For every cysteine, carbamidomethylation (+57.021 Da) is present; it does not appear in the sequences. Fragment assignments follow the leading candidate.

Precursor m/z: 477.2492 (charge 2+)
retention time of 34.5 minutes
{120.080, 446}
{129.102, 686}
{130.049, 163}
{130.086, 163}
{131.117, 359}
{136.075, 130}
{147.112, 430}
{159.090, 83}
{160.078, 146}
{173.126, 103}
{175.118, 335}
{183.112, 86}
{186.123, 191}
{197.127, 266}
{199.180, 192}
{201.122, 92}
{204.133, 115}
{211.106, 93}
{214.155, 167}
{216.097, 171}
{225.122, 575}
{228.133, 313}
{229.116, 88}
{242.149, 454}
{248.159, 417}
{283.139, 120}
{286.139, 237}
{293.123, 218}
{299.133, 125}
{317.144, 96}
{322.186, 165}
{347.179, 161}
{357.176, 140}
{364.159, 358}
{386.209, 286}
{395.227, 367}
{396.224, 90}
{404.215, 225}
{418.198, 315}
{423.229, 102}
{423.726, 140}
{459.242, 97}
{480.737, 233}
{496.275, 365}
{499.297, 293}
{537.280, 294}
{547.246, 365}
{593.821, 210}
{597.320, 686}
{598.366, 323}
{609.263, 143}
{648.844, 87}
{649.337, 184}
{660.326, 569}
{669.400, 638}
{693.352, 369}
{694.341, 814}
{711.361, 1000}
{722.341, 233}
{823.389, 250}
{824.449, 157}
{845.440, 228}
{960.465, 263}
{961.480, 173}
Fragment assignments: y1 at 147.11; y2 at 248.16; y3 at 395.23; y4 at 496.28; y5 at 597.32; y6 at 711.36; y7 at 824.45; b1 at 130.05; b3 at 357.18; y1-H2O at 129.10; y1-NH3 at 130.09; y6-H2O at 693.35; y6-NH3 at 694.34; y6-H2O^2+ at 347.18; y7-NH3^2+ at 404.22; b2-H2O at 225.12; int NTT-H2O at 299.13; int NTT at 317.14; imm(F) at 120.08
Hits:
#1 (ac)-SLNTTFTK [0.99]
Modified residues: acetylation on the N-terminus
Calculated mass: 952.4866 Da
Mass error: -2.8 ppm
Protein match: Transforming acid coiled-coil-containing protein 1 (tac-1, G5ECG0)
Position in protein: 2-9

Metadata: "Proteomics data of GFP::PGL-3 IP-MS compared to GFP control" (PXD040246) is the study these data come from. The sample is from Caenorhabditis elegans. Recorded for this sample: material: embryos; treatment: heat stress (26 °C); extract: GFP-Trap immunoprecipitation. Digestion: trypsin. Run on Orbitrap Exploris 480, fragmented with HCD.